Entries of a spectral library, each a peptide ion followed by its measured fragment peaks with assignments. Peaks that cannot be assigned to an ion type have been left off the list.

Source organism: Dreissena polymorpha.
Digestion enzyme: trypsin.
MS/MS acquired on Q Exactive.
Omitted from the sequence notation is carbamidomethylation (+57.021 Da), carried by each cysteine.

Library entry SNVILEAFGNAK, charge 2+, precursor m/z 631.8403
120.081 0.12 = imm(F)
129.102 0.13 = y1-H2O
130.086 0.04 = y1-NH3
147.112 0.08 = y1
174.087 0.05 = a2
185.055 0.08 = b2-NH3
185.165 0.05 = internal VI-CO
199.181 0.03 = internal IL-CO
201.122 0.03 = y2-NH3
202.082 1.00 = b2
213.159 0.03 = internal VI
218.150 0.06 = y2
227.175 0.03 = internal IL
243.134 0.04 = internal LE
273.156 0.07 = a3
301.151 0.45 = b3
314.171 0.04 = internal LEA
315.166 0.04 = y3-NH3
319.139 0.03 = internal FGN
332.192 0.06 = y3
372.187 0.03 = y4-NH3
389.215 0.14 = y4
390.175 0.04 = internal AFGN
414.234 0.05 = b4
536.284 0.13 = y5
607.320 0.17 = y6
718.348 0.04 = y7-H2O
736.362 0.18 = y7
849.446 0.26 = y8
962.531 0.19 = y9
1061.596 0.03 = y10
Confidence: 99%

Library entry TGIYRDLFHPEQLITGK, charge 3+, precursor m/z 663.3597
147.112 0.69 = y1
186.123 0.22 = y2-H2O
187.107 0.24 = y2-NH3
197.127 0.39 = internal IT-H2O
199.107 0.28 = internal PE-CO
201.122 0.28 = y4-NH3++
204.134 0.50 = y2
215.139 0.22 = internal IT
227.101 0.41 = internal PE
305.182 0.52 = y3
355.161 0.68 = internal PEQ
443.252 0.22 = y8++
552.285 0.22 = b9++
665.328 0.29 = b11++
706.348 0.22 = b6
729.360 0.81 = b12++
785.900 0.26 = b13++
885.503 0.48 = y8
938.507 0.32 = a8
966.503 1.00 = b8
1075.567 0.29 = a9
1103.560 0.96 = b9
Confidence: 98%